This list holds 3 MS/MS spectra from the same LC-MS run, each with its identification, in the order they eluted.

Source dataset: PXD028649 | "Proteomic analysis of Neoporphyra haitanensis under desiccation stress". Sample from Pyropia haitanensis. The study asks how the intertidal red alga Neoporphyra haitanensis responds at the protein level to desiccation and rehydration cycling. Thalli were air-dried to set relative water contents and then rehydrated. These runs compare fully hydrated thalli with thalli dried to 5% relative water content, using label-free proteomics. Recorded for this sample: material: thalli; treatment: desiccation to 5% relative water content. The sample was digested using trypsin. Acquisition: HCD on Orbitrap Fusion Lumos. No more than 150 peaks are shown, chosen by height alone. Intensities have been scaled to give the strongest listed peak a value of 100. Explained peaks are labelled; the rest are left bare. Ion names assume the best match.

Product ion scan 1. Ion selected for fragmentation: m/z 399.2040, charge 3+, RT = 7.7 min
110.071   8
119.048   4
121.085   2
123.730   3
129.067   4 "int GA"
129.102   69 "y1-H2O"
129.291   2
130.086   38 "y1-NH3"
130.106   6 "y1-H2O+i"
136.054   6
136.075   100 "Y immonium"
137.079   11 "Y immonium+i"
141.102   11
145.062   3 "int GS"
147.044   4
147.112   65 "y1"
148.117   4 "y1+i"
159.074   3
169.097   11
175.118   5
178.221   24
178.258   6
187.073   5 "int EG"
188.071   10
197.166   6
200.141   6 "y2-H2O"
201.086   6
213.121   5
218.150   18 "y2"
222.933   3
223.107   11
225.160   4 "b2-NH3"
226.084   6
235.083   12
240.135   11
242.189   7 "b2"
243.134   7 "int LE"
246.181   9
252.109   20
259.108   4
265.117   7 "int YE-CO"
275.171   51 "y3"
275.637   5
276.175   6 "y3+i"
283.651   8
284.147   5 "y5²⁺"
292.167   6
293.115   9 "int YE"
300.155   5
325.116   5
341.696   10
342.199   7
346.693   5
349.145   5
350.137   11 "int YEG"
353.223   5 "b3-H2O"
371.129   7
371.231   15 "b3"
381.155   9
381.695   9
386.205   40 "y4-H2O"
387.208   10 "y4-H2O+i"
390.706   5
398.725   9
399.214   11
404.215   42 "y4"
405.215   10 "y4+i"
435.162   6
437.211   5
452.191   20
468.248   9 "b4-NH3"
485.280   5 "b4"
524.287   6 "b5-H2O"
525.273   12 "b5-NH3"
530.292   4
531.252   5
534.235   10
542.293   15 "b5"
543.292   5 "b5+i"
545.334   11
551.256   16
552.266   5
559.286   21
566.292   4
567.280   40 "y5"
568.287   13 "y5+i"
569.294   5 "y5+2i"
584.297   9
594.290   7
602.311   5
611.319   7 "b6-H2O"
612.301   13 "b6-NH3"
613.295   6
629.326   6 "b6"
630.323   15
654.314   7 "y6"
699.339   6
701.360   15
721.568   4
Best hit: KLENGSYEGAK (0.99)

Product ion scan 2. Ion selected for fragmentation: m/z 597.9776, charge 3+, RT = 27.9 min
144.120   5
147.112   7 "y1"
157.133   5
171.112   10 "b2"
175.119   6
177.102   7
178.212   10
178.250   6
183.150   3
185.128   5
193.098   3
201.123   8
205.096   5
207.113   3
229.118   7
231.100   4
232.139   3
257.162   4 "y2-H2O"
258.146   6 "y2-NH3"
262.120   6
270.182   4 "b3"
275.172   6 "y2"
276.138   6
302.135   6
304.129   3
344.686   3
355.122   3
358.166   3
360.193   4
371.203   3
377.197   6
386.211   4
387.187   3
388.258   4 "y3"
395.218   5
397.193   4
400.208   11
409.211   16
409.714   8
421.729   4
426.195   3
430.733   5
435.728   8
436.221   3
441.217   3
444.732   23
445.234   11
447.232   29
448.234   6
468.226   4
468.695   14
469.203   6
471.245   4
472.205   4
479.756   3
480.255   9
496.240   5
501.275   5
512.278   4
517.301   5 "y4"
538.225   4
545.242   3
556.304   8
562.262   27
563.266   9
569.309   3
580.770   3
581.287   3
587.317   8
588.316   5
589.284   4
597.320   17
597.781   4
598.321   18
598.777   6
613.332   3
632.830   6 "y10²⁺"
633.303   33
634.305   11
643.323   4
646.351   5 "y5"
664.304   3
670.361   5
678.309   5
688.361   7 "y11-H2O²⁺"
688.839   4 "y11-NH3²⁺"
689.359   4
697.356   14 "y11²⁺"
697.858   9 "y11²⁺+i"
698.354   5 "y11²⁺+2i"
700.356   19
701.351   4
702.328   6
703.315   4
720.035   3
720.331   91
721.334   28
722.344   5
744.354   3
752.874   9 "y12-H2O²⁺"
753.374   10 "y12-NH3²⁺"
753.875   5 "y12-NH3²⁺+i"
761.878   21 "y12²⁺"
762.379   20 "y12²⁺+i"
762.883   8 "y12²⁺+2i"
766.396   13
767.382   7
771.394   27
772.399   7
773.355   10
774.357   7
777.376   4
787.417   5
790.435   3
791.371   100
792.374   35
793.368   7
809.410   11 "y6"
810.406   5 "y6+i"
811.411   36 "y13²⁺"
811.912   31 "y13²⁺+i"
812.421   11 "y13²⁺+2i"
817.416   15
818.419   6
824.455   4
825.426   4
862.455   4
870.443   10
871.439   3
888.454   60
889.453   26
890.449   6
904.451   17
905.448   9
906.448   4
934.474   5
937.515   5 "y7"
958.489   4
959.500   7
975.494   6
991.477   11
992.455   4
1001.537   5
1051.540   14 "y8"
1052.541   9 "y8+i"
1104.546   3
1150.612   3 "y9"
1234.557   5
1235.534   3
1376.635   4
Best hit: GIVEENVNKYEELQK (0.99)
Likely also present: M(ox)KTPITEAIASADSQGR (3+, m/z 597.97): 175.12 -> y1; 276.14 -> b2; 447.23 -> y4; 562.26 -> y5; 633.30 -> y6; 720.33 -> y7; 791.37 -> y8; 817.42 -> b7; 888.45 -> b8; 904.45 -> y9; 975.49 -> y10; 1001.54 -> b9

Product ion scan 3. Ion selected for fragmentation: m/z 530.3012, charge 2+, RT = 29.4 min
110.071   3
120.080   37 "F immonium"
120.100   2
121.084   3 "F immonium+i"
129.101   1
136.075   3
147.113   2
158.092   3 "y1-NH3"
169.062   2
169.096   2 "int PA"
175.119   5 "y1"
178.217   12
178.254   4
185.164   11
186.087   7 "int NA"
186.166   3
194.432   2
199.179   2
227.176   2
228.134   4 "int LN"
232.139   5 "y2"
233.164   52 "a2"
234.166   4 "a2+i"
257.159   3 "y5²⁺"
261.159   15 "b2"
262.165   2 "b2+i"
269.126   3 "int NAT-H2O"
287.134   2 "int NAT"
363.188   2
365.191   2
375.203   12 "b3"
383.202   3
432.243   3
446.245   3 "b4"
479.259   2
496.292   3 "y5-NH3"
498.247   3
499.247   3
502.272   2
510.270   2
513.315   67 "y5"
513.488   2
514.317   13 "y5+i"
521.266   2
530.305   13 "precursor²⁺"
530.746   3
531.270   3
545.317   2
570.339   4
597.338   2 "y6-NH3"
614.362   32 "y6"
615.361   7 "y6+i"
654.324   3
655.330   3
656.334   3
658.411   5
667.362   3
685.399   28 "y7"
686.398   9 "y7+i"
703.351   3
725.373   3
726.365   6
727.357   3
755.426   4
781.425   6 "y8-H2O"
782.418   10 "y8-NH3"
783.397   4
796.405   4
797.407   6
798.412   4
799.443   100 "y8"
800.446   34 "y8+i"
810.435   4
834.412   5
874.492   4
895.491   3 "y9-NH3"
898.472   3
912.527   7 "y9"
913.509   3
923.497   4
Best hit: FLNATPALGR (0.99)